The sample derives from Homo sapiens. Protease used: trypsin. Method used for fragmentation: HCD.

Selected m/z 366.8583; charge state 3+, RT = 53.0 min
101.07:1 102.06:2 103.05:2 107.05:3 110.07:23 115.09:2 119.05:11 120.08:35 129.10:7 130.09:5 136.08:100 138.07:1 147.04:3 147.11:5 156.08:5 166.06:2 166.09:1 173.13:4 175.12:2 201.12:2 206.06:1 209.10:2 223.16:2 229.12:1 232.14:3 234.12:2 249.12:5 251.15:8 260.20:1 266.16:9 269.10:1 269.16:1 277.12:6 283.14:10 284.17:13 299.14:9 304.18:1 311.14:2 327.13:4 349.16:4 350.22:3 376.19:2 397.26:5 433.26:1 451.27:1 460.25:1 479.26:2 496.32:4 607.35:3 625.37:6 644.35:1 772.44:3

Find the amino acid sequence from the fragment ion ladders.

Charge 3+ and m/z 366.8583 put the neutral mass of the precursor at 1097.553 Da.

y series from the C-terminal end, starting value H2O + H+ (19.018):
y1 147.11: +128.09 = K
y2 284.17: +137.06 = H
y3 397.26: +113.09 = L/I
y4 496.32: +99.06 = V
y5 625.37: +129.05 = E
y6 772.44: +147.07 = F
From the final y ion to the full peptide (MH+): 326.12 = tentatively Y + Y

Reading, N- to C-terminus: {326.12}FEVLHK (unresolved stretches are given as masses). Leu and Ile weigh the same, so both are written L.

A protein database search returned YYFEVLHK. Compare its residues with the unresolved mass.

The gap of 326.12 is YY, calculated 326.127.
Calculated mass 1097.555 Da; observed 1097.553 Da.

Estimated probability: 99%
Ion assignments: immonium E 102.06; immonium H 110.07; immonium F 120.08; y1-H2O+ 129.10; y1-NH3+ 130.09; immonium Y 136.08; y1+ 147.11; int. EV-CO 201.12; int. LH-CO 223.16; int. EV 229.12; int. FE-CO 249.12; int. LH 251.15; y2-H2O+ 266.16; int. FE 277.12; int. YF-CO 283.14; y2+ 284.17; a2+ 299.14; y5-H2O++ 304.18; int. YF 311.14; b2+ 327.13; int. VLH 350.22; int. FEV 376.19; y3+ 397.26; int. EVLH 479.26; y4+ 496.32; y5-H2O+ 607.35; y5+ 625.37; y6+ 772.44